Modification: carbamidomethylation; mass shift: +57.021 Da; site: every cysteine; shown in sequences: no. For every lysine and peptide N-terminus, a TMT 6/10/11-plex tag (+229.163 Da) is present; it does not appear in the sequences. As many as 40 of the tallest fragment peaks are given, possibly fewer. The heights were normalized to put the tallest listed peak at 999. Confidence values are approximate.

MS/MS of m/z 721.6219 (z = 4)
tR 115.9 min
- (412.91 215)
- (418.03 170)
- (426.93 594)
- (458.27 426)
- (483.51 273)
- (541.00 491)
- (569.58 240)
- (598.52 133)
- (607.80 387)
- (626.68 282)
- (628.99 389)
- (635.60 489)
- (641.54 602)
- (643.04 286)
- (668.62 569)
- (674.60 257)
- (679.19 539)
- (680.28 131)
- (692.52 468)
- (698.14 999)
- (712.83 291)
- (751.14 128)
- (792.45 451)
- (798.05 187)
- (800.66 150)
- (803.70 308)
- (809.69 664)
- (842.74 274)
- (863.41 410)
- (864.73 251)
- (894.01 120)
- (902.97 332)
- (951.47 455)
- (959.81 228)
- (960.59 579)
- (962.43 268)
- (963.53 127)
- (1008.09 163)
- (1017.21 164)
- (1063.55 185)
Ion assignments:
ion	m/z
y6	679.19
y7	792.45
y8	863.41
y9	962.43
y10	1063.55
y15^2	751.14
y16^2	800.66
y19^2	959.81
y24^3	809.69
b2	458.27
b6^2	426.93
b7^2	483.51
b8^2	541.00
b9^2	569.58
b10^2	643.04
b11^2	692.52
b15^2	842.74
b16^3	607.80
b17^3	641.54
b18^3	674.60
b19^3	698.14
b14-H2O^2 or b22^3	798.05
y6 M+1	680.28
y9 M+1	963.53
Peptide: IDLGSHIDGFVATGAHTVALGECTGR
Confidence: 0.99
Modified residues: only the fixed ones; Elemental formula: C121[13C]4H200N35[15N]O40S; Monoisotopic mass: 2882.4548 Da; Mass error: +1.3 ppm; Intensity explained: 64%; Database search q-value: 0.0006; Organism: Paratrimastix pyriformis; Measured neutral mass: 2882.458 Da

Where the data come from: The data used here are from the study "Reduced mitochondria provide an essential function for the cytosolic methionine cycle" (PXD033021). Sample source (organism): Paratrimastix pyriformis. Sample details: material: cells; tmt channels: differential centrifugation subcellular fractions (LOPIT). Peptides were produced with trypsin as the protease. Data were collected with CID fragmentation on Orbitrap Fusion. The fragment scans are low resolution (about ±0.5 m/z).